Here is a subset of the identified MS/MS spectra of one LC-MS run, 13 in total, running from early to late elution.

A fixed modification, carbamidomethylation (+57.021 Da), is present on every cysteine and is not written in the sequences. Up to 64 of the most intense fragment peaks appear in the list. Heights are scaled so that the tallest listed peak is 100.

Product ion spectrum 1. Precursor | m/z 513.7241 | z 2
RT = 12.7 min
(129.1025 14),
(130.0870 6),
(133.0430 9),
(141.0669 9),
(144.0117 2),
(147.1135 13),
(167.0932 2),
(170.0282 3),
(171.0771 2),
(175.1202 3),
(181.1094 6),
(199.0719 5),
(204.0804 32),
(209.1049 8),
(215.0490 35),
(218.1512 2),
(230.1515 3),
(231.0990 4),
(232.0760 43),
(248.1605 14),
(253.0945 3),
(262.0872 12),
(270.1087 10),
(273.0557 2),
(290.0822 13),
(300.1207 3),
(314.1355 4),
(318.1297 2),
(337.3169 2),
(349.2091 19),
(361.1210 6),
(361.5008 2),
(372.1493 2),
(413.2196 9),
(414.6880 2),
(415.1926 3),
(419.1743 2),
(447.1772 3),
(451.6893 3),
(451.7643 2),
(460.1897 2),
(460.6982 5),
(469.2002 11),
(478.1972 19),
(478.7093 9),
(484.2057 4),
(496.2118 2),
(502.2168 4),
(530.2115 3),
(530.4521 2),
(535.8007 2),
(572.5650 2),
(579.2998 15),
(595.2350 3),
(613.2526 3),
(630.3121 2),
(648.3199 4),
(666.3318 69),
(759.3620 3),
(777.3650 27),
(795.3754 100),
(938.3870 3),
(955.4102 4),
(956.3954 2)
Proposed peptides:
- ACESTETTK: 0.99
Peak identities: 129.10 -> y1-H2O | 130.09 -> y1-NH3 | 133.04 -> imm. C(cam) | 147.11 -> y1 | 204.08 -> a2 | 230.15 -> y2-H2O | 231.10 -> internal TE | 232.08 -> b2 | 248.16 -> y2 | 262.09 -> internal CE-CO | 290.08 -> internal CE | 300.12 -> internal EST-H2O | 318.13 -> internal EST | 349.21 -> y3 | 361.12 -> b3 | 469.20 -> y8-H2O++ | 579.30 -> y5 | 648.32 -> y6-H2O | 666.33 -> y6 | 777.37 -> y7-H2O | 795.38 -> y7 | 938.39 -> y8-NH3 | 955.41 -> y8

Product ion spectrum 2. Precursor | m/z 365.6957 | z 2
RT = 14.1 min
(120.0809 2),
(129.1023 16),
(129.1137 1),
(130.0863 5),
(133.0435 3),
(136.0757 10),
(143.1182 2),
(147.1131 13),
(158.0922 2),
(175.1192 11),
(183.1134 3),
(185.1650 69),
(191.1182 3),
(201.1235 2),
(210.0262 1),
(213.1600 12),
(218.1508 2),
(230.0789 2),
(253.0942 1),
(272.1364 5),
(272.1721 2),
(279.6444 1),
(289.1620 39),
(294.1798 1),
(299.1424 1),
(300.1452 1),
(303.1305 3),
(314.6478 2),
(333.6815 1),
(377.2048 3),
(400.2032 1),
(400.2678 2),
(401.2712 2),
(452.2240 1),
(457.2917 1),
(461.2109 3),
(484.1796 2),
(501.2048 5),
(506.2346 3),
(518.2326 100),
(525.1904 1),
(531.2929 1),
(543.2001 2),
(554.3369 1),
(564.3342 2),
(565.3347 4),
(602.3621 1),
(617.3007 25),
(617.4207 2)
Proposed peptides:
- LVGGDNR: 0.98
Peak identities: 129.11 -> imm. R | 158.09 -> y1-NH3 | 175.12 -> y1 | 185.17 -> a2 | 213.16 -> b2 | 230.08 -> internal DN | 272.14 -> y2-NH3 | 289.16 -> y2 | 300.15 -> y6-H2O++ | 461.21 -> y4 | 501.20 -> y5-NH3 | 518.23 -> y5 | 617.30 -> y6

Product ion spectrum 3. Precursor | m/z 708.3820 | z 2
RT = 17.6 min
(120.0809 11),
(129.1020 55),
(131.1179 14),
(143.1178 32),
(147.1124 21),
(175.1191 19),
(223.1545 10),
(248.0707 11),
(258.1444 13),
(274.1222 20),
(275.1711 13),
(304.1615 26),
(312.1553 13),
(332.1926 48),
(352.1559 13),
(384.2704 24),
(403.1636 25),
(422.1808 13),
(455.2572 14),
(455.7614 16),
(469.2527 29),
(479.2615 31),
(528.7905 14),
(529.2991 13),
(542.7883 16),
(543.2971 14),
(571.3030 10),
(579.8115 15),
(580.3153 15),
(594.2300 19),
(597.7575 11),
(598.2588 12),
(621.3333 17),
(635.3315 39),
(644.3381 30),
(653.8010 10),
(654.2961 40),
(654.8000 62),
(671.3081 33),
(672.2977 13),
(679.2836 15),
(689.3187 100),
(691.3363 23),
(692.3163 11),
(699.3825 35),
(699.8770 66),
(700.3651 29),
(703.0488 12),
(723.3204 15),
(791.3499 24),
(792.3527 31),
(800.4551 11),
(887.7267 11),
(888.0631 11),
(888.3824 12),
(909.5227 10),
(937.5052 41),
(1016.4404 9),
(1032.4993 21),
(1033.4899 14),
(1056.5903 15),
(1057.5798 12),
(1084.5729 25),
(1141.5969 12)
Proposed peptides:
- VKRPTMSHFGQK: 0.98
Peak identities: 120.08 -> imm. F | 129.10 -> y1-H2O | 147.11 -> y1 | 258.14 -> y2-NH3 | 275.17 -> y2 | 332.19 -> y3 | 384.27 -> b3 | 469.25 -> b8++ | 479.26 -> y4 | 542.79 -> b9++ | 571.30 -> b10++ | 635.33 -> b11++ | 699.38 -> precursor-H2O++ | 699.88 -> precursor-NH3++ | 800.46 -> b7 | 937.51 -> b8 | 1032.50 -> y9 | 1084.57 -> b9 | 1141.60 -> b10

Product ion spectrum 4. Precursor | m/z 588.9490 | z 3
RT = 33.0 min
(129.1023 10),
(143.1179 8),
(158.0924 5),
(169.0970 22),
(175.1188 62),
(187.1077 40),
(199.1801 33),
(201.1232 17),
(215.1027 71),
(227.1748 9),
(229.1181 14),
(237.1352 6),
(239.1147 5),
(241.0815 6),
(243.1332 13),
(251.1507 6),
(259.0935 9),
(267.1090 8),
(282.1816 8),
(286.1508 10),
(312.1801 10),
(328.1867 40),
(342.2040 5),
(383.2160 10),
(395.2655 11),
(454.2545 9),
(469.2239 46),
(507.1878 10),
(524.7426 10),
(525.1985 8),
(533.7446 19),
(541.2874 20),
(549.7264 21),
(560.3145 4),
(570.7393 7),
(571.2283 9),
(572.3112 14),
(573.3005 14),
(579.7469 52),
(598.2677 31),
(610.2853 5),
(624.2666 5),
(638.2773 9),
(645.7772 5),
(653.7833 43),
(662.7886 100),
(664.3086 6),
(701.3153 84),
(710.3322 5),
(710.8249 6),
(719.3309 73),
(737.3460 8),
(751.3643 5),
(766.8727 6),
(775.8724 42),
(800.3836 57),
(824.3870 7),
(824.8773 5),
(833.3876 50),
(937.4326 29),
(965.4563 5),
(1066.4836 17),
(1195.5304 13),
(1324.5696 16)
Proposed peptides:
- VDLIEEEHVCSAAHR: 0.99
Peak identities: 158.09 -> y1-NH3 | 175.12 -> y1 | 187.11 -> a2 | 199.18 -> internal LI-CO | 201.12 -> internal DL-CO | 215.10 -> b2 | 227.17 -> internal LI | 229.12 -> internal DL | 237.14 -> internal HV | 239.11 -> internal EH-CO | 241.08 -> internal EE-H2O | 243.13 -> internal IE | 259.09 -> internal EE | 267.11 -> internal EH | 312.18 -> y2 | 328.19 -> b3 | 342.20 -> internal DLI | 383.22 -> y3 | 454.25 -> y4 | 469.22 -> y8++ | 524.74 -> y9-H2O++ | 533.74 -> y9++ | 541.29 -> y5 | 598.27 -> y10++ | 653.78 -> y11-H2O++ | 662.79 -> y11++ | 701.32 -> y6 | 710.33 -> y12-H2O++ | 710.82 -> y12-NH3++ | 719.33 -> y12++ | 766.87 -> y13-H2O++ | 775.87 -> y13++ | 800.38 -> y7 | 824.39 -> y14-H2O++ | 824.88 -> y14-NH3++ | 833.39 -> y14++ | 965.46 -> b8 | 1066.48 -> y9 | 1195.53 -> y10 | 1324.57 -> y11

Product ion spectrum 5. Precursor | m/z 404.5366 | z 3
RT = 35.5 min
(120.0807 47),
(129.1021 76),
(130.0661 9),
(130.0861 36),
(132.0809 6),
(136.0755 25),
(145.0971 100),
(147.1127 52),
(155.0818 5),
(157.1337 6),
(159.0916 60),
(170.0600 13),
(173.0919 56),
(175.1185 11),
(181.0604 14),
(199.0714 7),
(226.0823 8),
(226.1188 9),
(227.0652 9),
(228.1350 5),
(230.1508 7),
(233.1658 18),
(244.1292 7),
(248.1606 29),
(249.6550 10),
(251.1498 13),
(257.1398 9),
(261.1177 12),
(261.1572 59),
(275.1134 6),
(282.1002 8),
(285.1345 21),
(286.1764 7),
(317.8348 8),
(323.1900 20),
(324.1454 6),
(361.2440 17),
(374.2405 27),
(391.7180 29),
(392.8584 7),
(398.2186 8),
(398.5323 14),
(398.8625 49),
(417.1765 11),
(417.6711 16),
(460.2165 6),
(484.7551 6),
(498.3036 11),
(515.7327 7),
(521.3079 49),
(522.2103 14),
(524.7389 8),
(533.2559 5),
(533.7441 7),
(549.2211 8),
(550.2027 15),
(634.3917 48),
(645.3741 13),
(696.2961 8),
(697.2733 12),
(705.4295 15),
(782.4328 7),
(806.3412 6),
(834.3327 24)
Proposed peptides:
- QDWHFHLTK: 0.99
Peak identities: 120.08 -> imm. F | 129.10 -> y1-H2O | 130.09 -> y1-NH3 | 147.11 -> y1 | 159.09 -> imm. W | 226.08 -> b2-H2O | 227.07 -> b2-NH3 | 230.15 -> y2-H2O | 248.16 -> y2 | 249.66 -> y4++ | 251.15 -> internal HL | 257.14 -> internal HF-CO | 275.11 -> b4-H2O++ | 285.13 -> internal HF | 323.19 -> y5++ | 324.15 -> internal WH | 361.24 -> y3 | 391.72 -> y6++ | 398.22 -> internal FHL | 398.53 -> precursor-H2O+++ | 398.86 -> precursor-NH3+++ | 417.18 -> b6-H2O++ | 417.67 -> b6-NH3++ | 484.76 -> y7++ | 498.30 -> y4 | 524.74 -> b8-NH3++ | 533.26 -> b8++ | 549.22 -> b4-H2O | 550.20 -> b4-NH3 | 645.37 -> y5 | 696.30 -> b5-H2O | 697.27 -> b5-NH3 | 782.43 -> y6 | 834.33 -> b6-NH3
Likely co-fragmented peptide: TAIFINK (2+), giving 173.09 -> b2 | 261.16 -> y2 | 286.18 -> b3 | 374.24 -> y3 | 521.31 -> y4 | 634.39 -> y5 | 705.43 -> y6

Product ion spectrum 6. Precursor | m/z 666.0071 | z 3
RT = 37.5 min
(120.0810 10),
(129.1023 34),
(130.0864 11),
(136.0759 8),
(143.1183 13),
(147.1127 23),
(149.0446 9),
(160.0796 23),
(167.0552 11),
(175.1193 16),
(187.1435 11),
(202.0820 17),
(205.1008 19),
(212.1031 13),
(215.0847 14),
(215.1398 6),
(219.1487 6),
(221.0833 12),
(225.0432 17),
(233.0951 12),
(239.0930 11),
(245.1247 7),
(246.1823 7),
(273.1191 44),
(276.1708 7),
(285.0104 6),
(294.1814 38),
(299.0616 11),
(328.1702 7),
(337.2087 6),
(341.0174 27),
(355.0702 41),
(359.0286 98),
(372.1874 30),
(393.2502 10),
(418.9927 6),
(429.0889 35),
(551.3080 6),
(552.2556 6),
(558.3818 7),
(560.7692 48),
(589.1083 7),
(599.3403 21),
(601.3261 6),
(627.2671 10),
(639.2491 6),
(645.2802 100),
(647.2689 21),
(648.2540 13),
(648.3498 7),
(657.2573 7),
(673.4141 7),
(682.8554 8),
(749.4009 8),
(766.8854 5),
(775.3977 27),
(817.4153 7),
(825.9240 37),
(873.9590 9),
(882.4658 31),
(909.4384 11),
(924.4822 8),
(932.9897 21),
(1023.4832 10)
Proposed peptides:
- MTLTGQYHYLDDKVRR: 0.99
Peak identities: 136.08 -> imm. Y | 175.12 -> y1 | 205.10 -> a2 | 215.08 -> b2-H2O | 233.10 -> b2 | 328.17 -> b3-H2O | 337.21 -> y5++ | 558.38 -> y4 | 601.33 -> y9++ | 673.41 -> y5 | 682.86 -> y10++ | 766.89 -> y12-NH3++ | 775.40 -> y12++ | 817.42 -> y13-NH3++ | 825.92 -> y13++ | 873.96 -> y14-NH3++ | 882.47 -> y14++ | 924.48 -> y15-NH3++ | 932.99 -> y15++

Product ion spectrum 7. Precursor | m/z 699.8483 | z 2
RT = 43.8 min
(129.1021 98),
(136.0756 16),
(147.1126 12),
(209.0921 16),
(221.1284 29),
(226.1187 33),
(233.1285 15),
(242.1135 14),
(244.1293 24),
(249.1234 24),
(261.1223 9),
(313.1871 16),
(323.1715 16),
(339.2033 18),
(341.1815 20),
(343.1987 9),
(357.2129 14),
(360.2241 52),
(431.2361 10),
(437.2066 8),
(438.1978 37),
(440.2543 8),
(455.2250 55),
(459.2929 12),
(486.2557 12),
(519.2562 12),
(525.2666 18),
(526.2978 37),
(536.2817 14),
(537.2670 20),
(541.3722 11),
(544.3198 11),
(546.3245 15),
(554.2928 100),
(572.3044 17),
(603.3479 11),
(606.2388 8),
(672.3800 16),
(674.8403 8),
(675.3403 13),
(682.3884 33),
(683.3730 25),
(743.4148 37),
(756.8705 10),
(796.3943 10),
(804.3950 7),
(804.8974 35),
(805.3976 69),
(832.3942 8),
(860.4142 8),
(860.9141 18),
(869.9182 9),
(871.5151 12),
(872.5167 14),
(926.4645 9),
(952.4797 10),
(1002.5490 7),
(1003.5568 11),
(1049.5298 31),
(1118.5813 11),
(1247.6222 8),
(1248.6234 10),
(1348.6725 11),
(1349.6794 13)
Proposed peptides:
- TFTPGSTVTISCK: 0.90
Peak identities: 129.10 -> y1-H2O | 147.11 -> y1 | 221.13 -> a2 | 249.12 -> b2 | 525.27 -> y10++ | 952.48 -> y9 | 1049.53 -> y10
Likely co-fragmented peptide: DKLEPYTEDMKAQIQQR (3+), giving 244.13 -> b2 | 357.21 -> b3 | 431.24 -> y3 | 486.26 -> b4 | 544.32 -> y4 | 672.38 -> y5 | 743.41 -> y6 | 871.52 -> y7 | 1002.55 -> y8

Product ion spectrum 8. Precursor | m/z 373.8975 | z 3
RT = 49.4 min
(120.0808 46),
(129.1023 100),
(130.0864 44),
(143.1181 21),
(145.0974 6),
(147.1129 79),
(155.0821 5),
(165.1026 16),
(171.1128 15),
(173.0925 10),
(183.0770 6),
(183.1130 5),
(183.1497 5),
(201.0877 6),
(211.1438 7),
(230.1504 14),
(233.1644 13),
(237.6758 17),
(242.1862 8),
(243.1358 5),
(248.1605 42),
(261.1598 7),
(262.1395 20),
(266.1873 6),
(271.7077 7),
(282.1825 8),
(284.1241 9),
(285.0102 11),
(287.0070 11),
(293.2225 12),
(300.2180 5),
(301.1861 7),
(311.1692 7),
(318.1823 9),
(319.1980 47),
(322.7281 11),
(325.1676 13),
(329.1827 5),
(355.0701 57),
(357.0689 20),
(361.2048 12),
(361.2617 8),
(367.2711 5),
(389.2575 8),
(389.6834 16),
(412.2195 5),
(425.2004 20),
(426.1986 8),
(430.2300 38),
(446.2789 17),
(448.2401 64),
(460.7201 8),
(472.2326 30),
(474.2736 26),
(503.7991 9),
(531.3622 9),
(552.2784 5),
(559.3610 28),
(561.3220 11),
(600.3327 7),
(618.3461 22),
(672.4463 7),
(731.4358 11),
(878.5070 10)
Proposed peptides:
- LKFLGLEATK: 0.99
Peak identities: 120.08 -> imm. F | 129.10 -> y1-H2O | 130.09 -> y1-NH3 | 143.12 -> internal LG-CO | 145.10 -> internal AT-CO | 147.11 -> y1 | 155.08 -> internal AT-H2O | 171.11 -> internal LG | 173.09 -> internal AT | 183.08 -> internal EA-H2O | 201.09 -> internal EA | 230.15 -> y2-H2O | 233.16 -> internal FL-CO | 242.19 -> b2 | 243.14 -> internal LE | 248.16 -> y2 | 261.16 -> internal FL | 301.19 -> y3-H2O | 318.18 -> internal FLG | 319.20 -> y3 | 361.26 -> a3 | 389.26 -> b3 | 430.23 -> y4-H2O | 446.28 -> internal KFLG | 448.24 -> y4 | 503.80 -> y9++ | 531.36 -> a5 | 559.36 -> b5 | 561.32 -> y5 | 600.33 -> y6-H2O | 618.35 -> y6 | 672.45 -> b6 | 731.44 -> y7 | 878.51 -> y8

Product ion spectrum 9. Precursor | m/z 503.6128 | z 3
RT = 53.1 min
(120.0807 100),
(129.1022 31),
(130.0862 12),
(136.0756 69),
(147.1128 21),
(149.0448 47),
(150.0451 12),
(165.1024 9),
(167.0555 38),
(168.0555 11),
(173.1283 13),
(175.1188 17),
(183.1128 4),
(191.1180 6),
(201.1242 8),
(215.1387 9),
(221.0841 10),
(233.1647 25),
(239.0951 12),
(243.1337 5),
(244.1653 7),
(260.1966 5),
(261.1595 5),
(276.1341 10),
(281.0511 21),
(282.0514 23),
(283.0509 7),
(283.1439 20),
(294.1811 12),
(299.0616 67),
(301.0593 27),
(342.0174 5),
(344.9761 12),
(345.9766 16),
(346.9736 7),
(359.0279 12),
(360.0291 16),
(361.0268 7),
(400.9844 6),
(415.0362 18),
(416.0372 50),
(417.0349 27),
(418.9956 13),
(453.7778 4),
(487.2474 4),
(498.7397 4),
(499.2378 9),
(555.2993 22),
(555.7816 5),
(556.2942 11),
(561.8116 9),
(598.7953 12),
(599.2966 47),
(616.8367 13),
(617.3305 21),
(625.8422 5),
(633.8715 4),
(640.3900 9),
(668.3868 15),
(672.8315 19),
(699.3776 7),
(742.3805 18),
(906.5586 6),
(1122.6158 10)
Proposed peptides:
- RQGVNLVTSYMLK: 0.90
Peak identities: 129.10 -> y1-H2O | 130.09 -> y1-NH3 | 136.08 -> imm. Y | 147.11 -> y1 | 260.20 -> y2 | 555.30 -> b5 | 640.39 -> a6 | 668.39 -> b6 | 742.38 -> y6

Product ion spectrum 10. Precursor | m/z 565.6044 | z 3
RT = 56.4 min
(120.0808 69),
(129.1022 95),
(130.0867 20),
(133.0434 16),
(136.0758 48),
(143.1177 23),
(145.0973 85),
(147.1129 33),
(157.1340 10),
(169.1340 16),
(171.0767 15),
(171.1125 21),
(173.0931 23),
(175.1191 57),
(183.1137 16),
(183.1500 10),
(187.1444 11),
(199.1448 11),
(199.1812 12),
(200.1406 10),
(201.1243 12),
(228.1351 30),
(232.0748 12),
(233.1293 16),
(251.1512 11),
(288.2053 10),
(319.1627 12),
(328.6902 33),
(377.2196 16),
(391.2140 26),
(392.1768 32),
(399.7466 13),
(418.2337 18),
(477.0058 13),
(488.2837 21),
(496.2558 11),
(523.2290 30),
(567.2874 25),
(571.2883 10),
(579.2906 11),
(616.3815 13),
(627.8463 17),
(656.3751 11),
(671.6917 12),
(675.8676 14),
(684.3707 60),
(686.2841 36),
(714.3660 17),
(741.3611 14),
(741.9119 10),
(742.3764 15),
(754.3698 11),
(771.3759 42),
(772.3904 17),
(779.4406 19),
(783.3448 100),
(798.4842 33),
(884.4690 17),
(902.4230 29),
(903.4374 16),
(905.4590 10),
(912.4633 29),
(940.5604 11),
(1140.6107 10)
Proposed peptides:
- DGLREIPMPYSCTR: 0.99
Peak identities: 133.04 -> imm. C(cam) | 136.08 -> imm. Y | 175.12 -> y1 | 391.21 -> b7++ | 392.18 -> y6++ | 496.26 -> b9-H2O++ | 523.23 -> y4 | 571.29 -> b5 | 656.38 -> a6 | 684.37 -> b6 | 783.34 -> y6 | 884.47 -> a8 | 912.46 -> b8

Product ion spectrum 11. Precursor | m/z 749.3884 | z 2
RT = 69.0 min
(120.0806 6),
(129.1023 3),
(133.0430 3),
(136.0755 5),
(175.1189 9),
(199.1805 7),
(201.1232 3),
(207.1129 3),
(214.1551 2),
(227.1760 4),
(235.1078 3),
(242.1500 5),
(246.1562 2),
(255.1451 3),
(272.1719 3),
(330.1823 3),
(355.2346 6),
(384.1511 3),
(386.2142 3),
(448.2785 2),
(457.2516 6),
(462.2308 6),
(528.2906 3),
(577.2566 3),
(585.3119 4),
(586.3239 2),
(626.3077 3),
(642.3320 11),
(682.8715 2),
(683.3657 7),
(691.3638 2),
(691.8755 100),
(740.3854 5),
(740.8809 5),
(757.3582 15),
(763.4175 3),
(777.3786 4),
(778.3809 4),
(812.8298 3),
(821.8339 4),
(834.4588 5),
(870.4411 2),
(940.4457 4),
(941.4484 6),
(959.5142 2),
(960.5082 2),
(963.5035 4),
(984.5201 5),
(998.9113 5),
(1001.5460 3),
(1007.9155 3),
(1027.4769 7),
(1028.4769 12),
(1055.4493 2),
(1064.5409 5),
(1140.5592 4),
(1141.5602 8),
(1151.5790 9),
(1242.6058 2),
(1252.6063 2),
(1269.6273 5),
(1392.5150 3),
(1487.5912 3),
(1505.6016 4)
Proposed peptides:
- DPNGIGAWVAWRR: 0.90
Peak identities: 175.12 -> y1 | 242.15 -> internal IGA | 384.15 -> b4 | 586.32 -> y10++ | 683.37 -> y12-NH3++ | 691.88 -> y12++ | 740.39 -> precursor-H2O++ | 740.88 -> precursor-NH3++ | 984.52 -> y8-NH3 | 1001.55 -> y8
Likely co-fragmented peptide: FSISTEASLDSTLK (2+), giving 235.11 -> b2 | 448.28 -> y4 | 763.42 -> y7 | 834.46 -> y8 | 963.50 -> y9 | 1064.54 -> y10 | 1151.58 -> y11

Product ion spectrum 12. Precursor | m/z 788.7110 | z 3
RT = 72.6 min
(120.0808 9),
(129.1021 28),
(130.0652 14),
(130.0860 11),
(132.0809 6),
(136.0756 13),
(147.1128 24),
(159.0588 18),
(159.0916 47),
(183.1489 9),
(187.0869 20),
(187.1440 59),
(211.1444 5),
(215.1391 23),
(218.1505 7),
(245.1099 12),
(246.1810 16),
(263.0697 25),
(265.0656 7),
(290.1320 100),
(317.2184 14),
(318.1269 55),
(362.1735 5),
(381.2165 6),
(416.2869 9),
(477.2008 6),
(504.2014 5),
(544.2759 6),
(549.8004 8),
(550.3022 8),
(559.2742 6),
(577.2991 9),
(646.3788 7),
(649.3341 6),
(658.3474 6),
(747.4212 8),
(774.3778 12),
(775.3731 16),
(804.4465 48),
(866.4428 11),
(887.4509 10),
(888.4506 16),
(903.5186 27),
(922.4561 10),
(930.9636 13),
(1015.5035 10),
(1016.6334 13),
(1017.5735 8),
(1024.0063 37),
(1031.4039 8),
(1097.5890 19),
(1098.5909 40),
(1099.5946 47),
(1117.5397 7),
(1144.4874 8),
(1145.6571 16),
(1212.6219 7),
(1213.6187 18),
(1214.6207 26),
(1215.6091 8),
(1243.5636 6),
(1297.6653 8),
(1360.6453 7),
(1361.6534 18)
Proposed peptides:
- MWWEDDNNKELVGTTEVAVK: 0.99
Peak identities: 129.10 -> y1-H2O | 130.09 -> y1-NH3 | 147.11 -> y1 | 159.09 -> imm. W | 246.18 -> y2 | 290.13 -> a2 | 317.22 -> y3 | 318.13 -> b2 | 416.29 -> y4 | 504.20 -> b3 | 646.38 -> y6 | 747.42 -> y7 | 804.45 -> y8 | 866.44 -> y16++ | 903.52 -> y9 | 922.46 -> y17-NH3++ | 930.96 -> y17++ | 1024.01 -> y18++
Likely co-fragmented peptide: TLM(+15.99)DPIITEYYAK (2+), giving 215.14 -> b2 | 218.15 -> y2 | 362.17 -> b3 | 381.22 -> y3 | 477.20 -> b4 | 544.28 -> y4 | 887.45 -> y7 | 1097.59 -> y9 | 1212.62 -> y10

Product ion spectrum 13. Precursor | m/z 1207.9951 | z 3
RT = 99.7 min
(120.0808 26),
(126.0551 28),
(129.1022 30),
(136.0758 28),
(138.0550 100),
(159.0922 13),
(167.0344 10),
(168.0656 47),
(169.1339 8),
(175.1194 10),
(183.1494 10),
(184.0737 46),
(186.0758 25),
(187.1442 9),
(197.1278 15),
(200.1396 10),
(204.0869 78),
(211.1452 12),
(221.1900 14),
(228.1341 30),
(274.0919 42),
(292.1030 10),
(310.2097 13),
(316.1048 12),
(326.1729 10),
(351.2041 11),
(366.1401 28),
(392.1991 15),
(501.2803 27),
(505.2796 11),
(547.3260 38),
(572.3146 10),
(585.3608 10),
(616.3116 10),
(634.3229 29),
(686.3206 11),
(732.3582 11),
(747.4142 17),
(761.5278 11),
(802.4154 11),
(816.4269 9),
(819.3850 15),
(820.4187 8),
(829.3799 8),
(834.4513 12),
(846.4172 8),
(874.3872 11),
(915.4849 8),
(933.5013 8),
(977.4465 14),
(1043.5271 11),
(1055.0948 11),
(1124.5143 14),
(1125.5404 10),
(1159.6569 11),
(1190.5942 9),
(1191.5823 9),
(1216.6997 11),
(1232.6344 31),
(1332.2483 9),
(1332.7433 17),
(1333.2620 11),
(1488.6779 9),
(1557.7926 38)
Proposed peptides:
- LNLNDFEITMLPIPVIKLPEVPSDICIPVFGK: 0.90
Peak identities: 120.08 -> imm. F | 129.10 -> y1-H2O | 200.14 -> a2 | 228.13 -> b2 | 351.20 -> y3 | 547.33 -> y5 | 829.38 -> b7-NH3 | 1159.66 -> y21++ | 1191.58 -> b10 | 1232.63 -> y11 | 1332.25 -> y24++ | 1332.74 -> y24++ 13C | 1557.79 -> y14

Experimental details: Species sampled: Dicentrarchus labrax. The proteins were cleaved with trypsin. Instrument of acquisition: Orbitrap Exploris 480.